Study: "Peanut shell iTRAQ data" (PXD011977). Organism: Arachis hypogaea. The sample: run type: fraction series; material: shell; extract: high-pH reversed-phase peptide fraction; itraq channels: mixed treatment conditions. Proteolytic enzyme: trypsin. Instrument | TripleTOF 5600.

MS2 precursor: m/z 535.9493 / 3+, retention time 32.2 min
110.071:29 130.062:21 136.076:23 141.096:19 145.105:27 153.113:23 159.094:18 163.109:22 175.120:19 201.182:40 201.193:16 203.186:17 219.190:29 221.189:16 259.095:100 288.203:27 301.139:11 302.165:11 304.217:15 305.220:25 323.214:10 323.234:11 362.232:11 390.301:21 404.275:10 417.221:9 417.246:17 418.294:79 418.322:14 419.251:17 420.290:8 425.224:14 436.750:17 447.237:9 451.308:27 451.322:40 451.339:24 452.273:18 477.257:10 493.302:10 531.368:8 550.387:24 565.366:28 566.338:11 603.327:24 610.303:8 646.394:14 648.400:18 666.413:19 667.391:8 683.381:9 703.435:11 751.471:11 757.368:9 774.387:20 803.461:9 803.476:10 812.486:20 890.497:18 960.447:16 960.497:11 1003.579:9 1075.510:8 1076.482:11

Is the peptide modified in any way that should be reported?
Yes; an iTRAQ 8-plex tag on the N-terminus.

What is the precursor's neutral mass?
1604.826 Da, obtained as 3 × (m/z − 1.00728).

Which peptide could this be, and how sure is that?
(itraq8)-LIDGEGNWELR
Confidence in the match: 0.99

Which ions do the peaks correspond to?
175.120  y1
288.203  y2
417.246  y3
603.327  y4
302.165  y4²⁺
774.387  y6
960.447  y8
1075.510  y9
418.294  b1
531.368  b2
646.394  b3
703.435  b4
757.368  y6-NH3
390.301  a1
159.094  Imm-W

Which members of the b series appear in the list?
b1, b2, b3 and b4.

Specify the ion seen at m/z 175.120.
m/z: 175.120 | Ion: y1 | Description: the last residue (R), charge 1+

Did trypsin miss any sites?
No missed cleavages.

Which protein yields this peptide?
ABC transporter D family member (Ahy_A03g010598, A0A445DMU5), residues 1356 to 1366 (other genes whose proteins hold it: 3).